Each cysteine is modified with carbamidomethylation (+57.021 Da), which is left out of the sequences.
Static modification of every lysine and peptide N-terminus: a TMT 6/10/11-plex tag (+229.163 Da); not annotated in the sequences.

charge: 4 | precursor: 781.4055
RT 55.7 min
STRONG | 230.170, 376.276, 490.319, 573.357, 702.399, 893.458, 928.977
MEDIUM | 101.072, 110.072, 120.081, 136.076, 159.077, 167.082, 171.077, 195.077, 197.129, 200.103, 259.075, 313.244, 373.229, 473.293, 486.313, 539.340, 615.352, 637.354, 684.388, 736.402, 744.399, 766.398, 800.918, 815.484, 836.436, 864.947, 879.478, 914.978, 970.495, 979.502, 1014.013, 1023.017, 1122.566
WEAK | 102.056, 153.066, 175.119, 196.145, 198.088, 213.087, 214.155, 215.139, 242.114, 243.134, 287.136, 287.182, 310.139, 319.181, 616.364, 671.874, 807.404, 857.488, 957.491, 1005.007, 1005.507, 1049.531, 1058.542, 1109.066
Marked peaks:
m/z 376.276: y_1 +K
m/z 490.319: y_2 +N
m/z 637.354: y_3 +M[Oxidation]
m/z 319.181: y_3^2
m/z 766.398: y_4 +E
m/z 879.478: y_5 +I
m/z 373.229: b_1 +E[Methyl]
m/z 486.313: b_2 +L
m/z 615.352: b_3 +E
m/z 744.399: b_4 +E
m/z 857.488: b_5 +I
m/z 671.874: b_9^2
m/z 736.402: b_10^2 +E
m/z 800.918: b_11^2 +E
m/z 836.436: b_12^2 +A
m/z 864.947: b_13^2 +G
m/z 893.458: b_14^2 +G
m/z 928.977: b_15^2 +A
m/z 979.502: b_16^2 +T
m/z 1023.017: b_17^2 +S
m/z 1058.542: b_18^2 +A
m/z 1122.566: b_19^2 +Q
m/z 473.293: y_2-NH3
m/z 573.357: y_3-CH4SO
m/z 287.182: y_3-CH4SO^2
m/z 702.399: y_4-CH4SO
m/z 815.484: y_5-CH4SO
m/z 970.495: b_16-H2O^2
m/z 1014.013: b_17-H2O^2
m/z 1049.531: b_18-H2O^2
m/z 159.077: SA internal
m/z 200.103: AQ internal
m/z 215.139: LE-CO internal
m/z 243.134: LE internal
m/z 287.136: SAQ internal
m/z 101.072: imm. Q
m/z 102.056: imm. E
m/z 230.170: tag ion
Candidate sequences:
- E[Methyl]LEEISERLEEAGGATSAQIEM[Oxidation]NK (highly likely)
Chemical formula: C125[13C]8H222N32[15N]2O49S; Mass error: +2.4 ppm; Matched intensity: 78%; Backbone bonds with an ion: 20 of 23; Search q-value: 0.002; Neutral mass: 3121.593 Da

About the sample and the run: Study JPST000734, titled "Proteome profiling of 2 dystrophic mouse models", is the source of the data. Sample origin: Mus musculus. Protease for the digest: trypsin. Acquired on Q Exactive with HCD.